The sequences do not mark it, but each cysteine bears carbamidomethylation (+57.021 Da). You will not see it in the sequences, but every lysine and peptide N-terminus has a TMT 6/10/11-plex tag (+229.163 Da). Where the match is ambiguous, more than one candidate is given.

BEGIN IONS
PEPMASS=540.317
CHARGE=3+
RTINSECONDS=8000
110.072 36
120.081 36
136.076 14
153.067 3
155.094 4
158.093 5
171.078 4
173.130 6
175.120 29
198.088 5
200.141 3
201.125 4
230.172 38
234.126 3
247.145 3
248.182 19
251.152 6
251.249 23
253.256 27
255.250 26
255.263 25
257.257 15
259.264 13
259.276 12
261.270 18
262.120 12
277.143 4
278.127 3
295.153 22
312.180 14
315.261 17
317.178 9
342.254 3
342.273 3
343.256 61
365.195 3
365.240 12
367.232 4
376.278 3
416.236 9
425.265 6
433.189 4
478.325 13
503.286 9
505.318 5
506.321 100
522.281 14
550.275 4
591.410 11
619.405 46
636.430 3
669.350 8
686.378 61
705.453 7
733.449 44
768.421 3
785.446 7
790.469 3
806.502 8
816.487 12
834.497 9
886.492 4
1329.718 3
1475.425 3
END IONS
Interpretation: LYINTVFNIHR, 99%
Chemical formula: C73[13C]4H120N19[15N]O18
Monoisotopic mass: 1617.9194 Da
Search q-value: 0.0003
Source protein: Protocadherin Fat 4 (MGAL_10B040811, A0A8B6CNR6)
Position in protein: 3130-3140
Species: Mytilus galloprovincialis
Neutral mass: 1617.929 Da
Order not fixed by the main ion series: F7-N8
Assigned peaks:
| m/z | ion |
|---|---|
| 175.120 | y1 |
| 312.180 | y2 |
| 425.265 | y3 |
| 686.378 | y5 |
| 785.446 | y6 |
| 886.492 | y7 |
| 343.256 | b1 |
| 506.321 | b2 |
| 619.405 | b3 |
| 733.449 | b4 |
| 834.497 | b5 |
| 158.093 | y1-NH3 |
| 295.153 | y2-NH3 |
| 522.281 | y4-NH3 |
| 669.350 | y5-NH3 |
| 768.421 | y6-NH3 |
| 816.487 | b5-H2O |
| 315.261 | a1 |
| 478.325 | a2 |
| 591.410 | a3 |
| 705.453 | a4 |
| 806.502 | a5 |
| 173.130 | int. TV-CO |
| 201.125 | int. TV |
| 234.126 | int. FN-CO |
| 247.145 | int. VF |
| 251.152 | int. IH |
| 262.120 | int. FN |
| 365.195 | int. NIH |
| 110.072 | immonium H |
| 120.081 | immonium F |
| 136.076 | immonium Y |
| 230.172 | cleaved tag |

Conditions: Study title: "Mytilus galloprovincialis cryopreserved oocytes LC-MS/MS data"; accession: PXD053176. Material from Mytilus galloprovincialis was analysed. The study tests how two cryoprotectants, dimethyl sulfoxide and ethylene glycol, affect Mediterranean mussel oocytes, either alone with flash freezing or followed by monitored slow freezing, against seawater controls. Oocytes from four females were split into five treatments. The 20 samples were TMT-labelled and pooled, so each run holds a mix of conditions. Conditions of this sample: material: oocytes; multiplexed conditions: seawater control, DMSO 1.5 M, ethylene glycol 1.5 M, each cryoprotectant with flash freezing or monitored slow freezing; fraction: 8. The enzyme used for digestion was trypsin. Instrument | LTQ Orbitrap Elite.